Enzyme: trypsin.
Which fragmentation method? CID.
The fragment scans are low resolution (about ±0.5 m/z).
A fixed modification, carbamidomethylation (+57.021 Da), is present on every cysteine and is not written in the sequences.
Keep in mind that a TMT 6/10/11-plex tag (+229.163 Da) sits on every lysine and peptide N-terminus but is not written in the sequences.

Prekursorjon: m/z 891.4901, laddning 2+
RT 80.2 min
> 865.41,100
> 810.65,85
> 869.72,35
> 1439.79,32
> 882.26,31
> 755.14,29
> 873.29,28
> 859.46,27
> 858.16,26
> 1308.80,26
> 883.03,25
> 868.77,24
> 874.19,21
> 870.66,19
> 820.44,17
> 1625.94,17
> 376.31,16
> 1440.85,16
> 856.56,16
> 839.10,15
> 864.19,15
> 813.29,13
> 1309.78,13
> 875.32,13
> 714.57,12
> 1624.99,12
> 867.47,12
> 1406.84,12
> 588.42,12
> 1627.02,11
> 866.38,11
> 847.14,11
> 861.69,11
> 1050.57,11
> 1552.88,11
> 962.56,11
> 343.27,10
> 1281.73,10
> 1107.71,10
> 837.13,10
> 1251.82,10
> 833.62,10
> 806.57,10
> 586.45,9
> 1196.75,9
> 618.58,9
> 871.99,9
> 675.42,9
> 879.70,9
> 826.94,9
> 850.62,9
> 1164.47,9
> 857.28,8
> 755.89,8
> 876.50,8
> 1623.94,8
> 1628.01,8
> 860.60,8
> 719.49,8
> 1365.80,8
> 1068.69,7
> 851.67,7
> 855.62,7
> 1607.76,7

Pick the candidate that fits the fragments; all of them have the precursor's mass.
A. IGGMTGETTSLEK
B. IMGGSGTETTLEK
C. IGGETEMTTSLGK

Best fit: B
A count of matched b and y ions gives 9 for A, 16 for B and 6 for C.

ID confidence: high
Interpreted peaks: 343.27 (b1) | 376.31 (y1) | 588.42 (b4) | 618.58 (y3) | 675.42 (b5) | 714.57 (b6-H2O) | 719.49 (y4) | 820.44 (y5) | 833.62 (b7) | 882.26 (p-H2O^2) | 962.56 (b8) | 1050.57 (y7) | 1107.71 (y8) | 1164.47 (b10) | 1251.82 (y10) | 1308.80 (y11) | 1309.78 (y11 13C) | 1406.84 (b12) | 1439.79 (y12) | 1440.85 (y12 13C)